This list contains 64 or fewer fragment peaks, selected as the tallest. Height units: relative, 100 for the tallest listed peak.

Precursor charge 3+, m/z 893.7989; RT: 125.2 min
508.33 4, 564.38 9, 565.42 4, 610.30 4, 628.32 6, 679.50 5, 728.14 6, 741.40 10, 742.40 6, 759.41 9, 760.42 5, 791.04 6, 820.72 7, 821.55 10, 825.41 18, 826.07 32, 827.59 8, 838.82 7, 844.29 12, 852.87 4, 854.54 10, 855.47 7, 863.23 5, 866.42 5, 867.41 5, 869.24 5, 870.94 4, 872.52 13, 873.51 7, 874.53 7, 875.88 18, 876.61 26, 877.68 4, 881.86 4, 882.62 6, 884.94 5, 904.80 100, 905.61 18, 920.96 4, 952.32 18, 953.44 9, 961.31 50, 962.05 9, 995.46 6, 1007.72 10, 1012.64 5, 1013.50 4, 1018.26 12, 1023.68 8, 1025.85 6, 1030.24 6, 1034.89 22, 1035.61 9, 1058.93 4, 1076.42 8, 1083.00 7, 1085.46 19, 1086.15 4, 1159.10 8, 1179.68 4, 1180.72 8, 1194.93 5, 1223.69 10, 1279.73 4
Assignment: ISYFTFIGTPVQATNMNDFK[+229.1629]R
Certainty: very likely, 90%
Modified residues: a TMT 6/10/11-plex tag on K20 | Chemical formula: C120[13C]4H188N29[15N]O34S | Share of listed intensity explained: 45% | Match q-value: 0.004 | Organism: Homo sapiens | Observed mass: 2678.375 Da | Order not fixed by the main ion series: I1-F4, V11-D18, F19-R21
Fragment matches: {"564.38": "b10++", "679.50": "y3", "741.40": "b6-H2O", "742.40": "b6-H2O iso1", "759.41": "b6", "760.42": "b6 iso1", "825.41": "y12++", "854.54": "b7-H2O", "855.47": "b7-H2O iso1", "872.52": "b7", "873.51": "b7 iso1", "875.88": "y13++", "904.80": "y14++", "961.31": "y15++", "1034.89": "y16++", "1085.46": "y17++"}

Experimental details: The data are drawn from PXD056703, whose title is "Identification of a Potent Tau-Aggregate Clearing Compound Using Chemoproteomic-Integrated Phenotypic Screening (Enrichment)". Organism(s): Homo sapiens. The sample: strain: SH-SY5Y; material: cell lysate; extract: streptavidin enrichment of probe-labelled proteins. Digestion was done with trypsin. The mass spectrometer used was Orbitrap Fusion Lumos, with CID as the fragmentation method. Fragment tolerance: 0.5 m/z.